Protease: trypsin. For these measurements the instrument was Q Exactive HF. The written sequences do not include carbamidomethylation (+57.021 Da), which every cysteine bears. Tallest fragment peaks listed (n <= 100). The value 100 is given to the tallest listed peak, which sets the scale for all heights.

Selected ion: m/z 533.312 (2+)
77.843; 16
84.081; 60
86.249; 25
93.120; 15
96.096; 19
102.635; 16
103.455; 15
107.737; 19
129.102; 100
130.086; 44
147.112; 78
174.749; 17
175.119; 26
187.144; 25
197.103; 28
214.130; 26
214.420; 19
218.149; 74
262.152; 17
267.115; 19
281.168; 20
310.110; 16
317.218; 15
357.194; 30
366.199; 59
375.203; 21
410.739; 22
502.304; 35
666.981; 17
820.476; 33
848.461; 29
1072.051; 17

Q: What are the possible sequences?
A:
- GRPHLSTVAK | 99%

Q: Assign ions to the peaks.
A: imm(K-NH3) 84.081, y1-H2O 129.102, y1-NH3 130.086, y1 147.112, b2-NH3 197.103, b2 214.130, y2 218.149, b5^2 281.168, y3 317.218, b7-H2O^2 366.199, b7^2 375.203

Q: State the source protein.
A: Beta-xylosidase C-terminal Concanavalin A-like domain-containing protein (ASPBRDRAFT_51220, A0A1L9UUQ8), residues 100 to 109.

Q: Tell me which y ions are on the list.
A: y1, y2 and y3.